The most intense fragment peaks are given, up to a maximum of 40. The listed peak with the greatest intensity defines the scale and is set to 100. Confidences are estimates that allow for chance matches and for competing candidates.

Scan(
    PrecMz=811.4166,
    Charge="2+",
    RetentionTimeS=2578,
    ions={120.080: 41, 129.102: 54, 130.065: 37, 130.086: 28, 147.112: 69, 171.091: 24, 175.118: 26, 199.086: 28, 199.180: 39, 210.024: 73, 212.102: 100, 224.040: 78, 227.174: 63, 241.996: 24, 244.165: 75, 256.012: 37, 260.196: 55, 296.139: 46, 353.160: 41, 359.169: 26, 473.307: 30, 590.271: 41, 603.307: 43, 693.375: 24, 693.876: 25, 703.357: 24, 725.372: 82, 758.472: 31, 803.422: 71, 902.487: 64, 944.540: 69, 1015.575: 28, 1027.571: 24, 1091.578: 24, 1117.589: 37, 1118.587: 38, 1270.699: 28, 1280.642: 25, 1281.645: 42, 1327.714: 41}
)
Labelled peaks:
m/z 147.112: y1 +K
m/z 260.196: y2 +L
m/z 473.307: y4 +NV
m/z 758.472: y7 +SVV
m/z 944.540: y9 +GE
m/z 1091.578: y10 +M(ox)
m/z 725.372: y13^2 +PNF
m/z 129.102: y1-18
m/z 130.086: y1-17
m/z 1027.571: y10-64
m/z 693.375: y13-64^2
m/z 359.169: internal-PNF
m/z 120.080: imm(F)
m/z 693.876: y13-64^2 isotope
Candidate peptides:
  ATPNFM(ox)GESVVNVLK, 99%
PTMs: oxidation on M6
Precursor error: +0.3 ppm
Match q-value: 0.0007

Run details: The digesting enzyme was trypsin. The instrument used was Q Exactive HF.